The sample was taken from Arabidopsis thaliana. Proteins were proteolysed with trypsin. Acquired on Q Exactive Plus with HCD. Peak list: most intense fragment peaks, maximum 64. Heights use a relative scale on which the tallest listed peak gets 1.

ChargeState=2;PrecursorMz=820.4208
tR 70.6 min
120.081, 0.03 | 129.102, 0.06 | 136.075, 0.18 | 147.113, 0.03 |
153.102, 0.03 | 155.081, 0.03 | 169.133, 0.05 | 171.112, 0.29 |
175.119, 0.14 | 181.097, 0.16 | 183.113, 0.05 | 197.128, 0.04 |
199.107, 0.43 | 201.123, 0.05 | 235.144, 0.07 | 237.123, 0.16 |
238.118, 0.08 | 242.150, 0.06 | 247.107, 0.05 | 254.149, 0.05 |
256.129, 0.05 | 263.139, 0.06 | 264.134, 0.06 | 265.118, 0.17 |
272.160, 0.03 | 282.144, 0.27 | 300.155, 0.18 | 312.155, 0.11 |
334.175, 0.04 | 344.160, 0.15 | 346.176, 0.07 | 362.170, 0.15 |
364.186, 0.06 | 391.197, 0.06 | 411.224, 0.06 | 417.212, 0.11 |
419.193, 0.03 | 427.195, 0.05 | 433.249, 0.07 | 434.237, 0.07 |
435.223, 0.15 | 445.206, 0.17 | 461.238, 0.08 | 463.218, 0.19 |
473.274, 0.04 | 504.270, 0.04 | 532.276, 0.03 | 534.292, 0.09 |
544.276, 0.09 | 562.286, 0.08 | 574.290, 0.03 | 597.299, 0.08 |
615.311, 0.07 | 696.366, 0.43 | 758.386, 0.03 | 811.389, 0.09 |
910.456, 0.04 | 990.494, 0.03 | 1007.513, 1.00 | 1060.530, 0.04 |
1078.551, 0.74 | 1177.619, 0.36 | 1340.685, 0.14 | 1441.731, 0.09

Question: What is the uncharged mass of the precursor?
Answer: The neutral mass is 1638.827 Da, from (m/z − 1.00728) × 2.

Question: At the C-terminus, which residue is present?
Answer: It is arginine (R).

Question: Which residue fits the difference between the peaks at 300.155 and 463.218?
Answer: Measured gap 163.063 versus residue mass 163.063: a match to tyrosine (Y).

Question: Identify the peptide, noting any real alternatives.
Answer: TPTYVAPVDVYSTAR
Conf.: firm
Other candidates: -

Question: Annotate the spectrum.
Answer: 136.075 imm Y, 169.133 int PV-CO, 171.112 a2+, 175.119 y1+, 181.097 b2-H2O+, 197.128 int PV, 199.107 b2+, 235.144 int YV-CO, 237.123 int TY-CO, 247.107 int TY-H2O, 263.139 int YV, 265.118 int TY, 272.160 a3+, 282.144 b3-H2O+, 300.155 b3+, 312.155 int PVD, 334.175 int YVA, 344.160 int PTY-H2O, 346.176 int TYV-H2O, 362.170 int PTY, 364.186 int TYV, 411.224 int PVDV, 417.212 y4-NH3+, 434.237 y4+, 435.223 a4+, 445.206 b4-H2O+, 461.238 int PTYV, 463.218 b4+, 532.276 int PTYVA, 534.292 a5+, 544.276 b5-H2O+, 562.286 b5+, 574.290 int PVDVY, 597.299 y5+, 615.311 b6-H2O+, 696.366 y6+, 811.389 y7+, 910.456 y8+, 990.494 y9-NH3+, 1007.513 y9+, 1078.551 y10+, 1177.619 y11+, 1340.685 y12+, 1441.731 y13+